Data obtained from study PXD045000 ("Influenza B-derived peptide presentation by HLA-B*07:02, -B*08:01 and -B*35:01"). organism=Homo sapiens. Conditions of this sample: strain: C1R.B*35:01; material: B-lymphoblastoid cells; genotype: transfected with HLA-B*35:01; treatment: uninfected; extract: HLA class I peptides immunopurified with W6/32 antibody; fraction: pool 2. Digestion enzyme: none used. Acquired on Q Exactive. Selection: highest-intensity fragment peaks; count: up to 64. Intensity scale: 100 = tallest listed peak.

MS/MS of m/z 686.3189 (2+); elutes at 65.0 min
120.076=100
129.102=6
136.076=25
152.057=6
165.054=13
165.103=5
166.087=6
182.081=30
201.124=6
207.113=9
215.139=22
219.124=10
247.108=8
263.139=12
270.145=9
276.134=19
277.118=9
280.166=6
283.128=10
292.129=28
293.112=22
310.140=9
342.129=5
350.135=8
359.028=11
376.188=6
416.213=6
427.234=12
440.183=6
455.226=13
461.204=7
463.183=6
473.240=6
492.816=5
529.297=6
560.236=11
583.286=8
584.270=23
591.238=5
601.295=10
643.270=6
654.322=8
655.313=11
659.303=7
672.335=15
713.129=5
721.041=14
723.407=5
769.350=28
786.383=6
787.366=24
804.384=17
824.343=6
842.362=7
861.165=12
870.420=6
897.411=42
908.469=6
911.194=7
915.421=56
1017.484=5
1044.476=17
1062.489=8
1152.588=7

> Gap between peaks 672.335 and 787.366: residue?
The spacing of 115.031 matches aspartate (D), whose residue mass is 115.027.

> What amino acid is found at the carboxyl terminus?
The residue is tyrosine (Y).

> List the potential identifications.
QPVFEADQFQY (0.99)

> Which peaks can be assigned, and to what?
b8+ 915.421, b8-H2O+ 897.411, y1+ 182.081, y2-H2O+ 292.129, b7-H2O+ 769.350, imm. Y 136.076, b7+ 787.366, b5-NH3+ 584.270, y2-NH3+ 293.112, internal QF 276.134, b9-H2O+ 1044.476, b6+ 672.335, b4-NH3+ 455.226, b6-NH3+ 655.313, b5+ 601.295, internal FE 277.118, y2+ 310.140, b5-H2O+ 583.286, b9+ 1062.489, b6-H2O+ 654.322, internal PVFEAD 659.303, internal PVFE 473.240, internal FEAD 463.183, y3-NH3+ 440.183, internal VFE 376.188

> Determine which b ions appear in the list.
b5, b6, b7, b8 and b9.

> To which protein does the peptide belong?
T-cell activation Rho GTPase-activating protein (TAGAP, Q8N103), residues 715 to 725.

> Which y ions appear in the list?
y1 and y2.